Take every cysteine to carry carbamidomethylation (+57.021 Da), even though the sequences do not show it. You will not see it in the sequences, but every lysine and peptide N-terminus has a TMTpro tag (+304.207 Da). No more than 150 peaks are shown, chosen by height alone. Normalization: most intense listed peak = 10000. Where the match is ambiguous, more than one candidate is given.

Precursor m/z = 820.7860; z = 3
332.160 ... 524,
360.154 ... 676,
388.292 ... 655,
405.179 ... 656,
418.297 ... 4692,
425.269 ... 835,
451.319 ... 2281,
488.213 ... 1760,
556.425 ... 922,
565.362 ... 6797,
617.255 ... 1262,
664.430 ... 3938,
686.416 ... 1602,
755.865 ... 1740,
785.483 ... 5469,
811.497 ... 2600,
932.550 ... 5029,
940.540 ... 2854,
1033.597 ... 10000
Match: LPNGVFTPDFQEFVNK
P(correct): 99%
Formula: C103[13C]14H176N22[15N]4O31 | Error: +0.6 ppm | Species: Homo sapiens | Neutral mass: 2459.336 Da
Assigned peaks:
  451.32 y1+
  565.36 y2+
  664.43 y3+
  811.50 y4+
  940.54 y5+
  418.30 b1+
  686.42 b4+
  785.48 b5+
  932.55 b6+
  1033.60 b7+
  360.15 internal PDF
  488.21 internal PDFQ
  617.26 internal PDFQE

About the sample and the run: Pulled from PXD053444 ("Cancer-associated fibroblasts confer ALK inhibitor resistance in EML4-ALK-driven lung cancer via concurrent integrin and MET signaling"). The sample material stems from Homo sapiens. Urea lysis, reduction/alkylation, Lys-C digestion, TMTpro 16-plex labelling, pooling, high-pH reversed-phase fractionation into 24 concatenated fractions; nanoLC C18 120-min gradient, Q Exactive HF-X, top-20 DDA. The sample: run type: fraction series; extract: whole proteome (no phospho-enrichment); tmt channels: vehicle (DMSO) or ALK inhibitor (AL1), monoculture or coculture with fibroblasts, 4 replicates each; fraction: 21.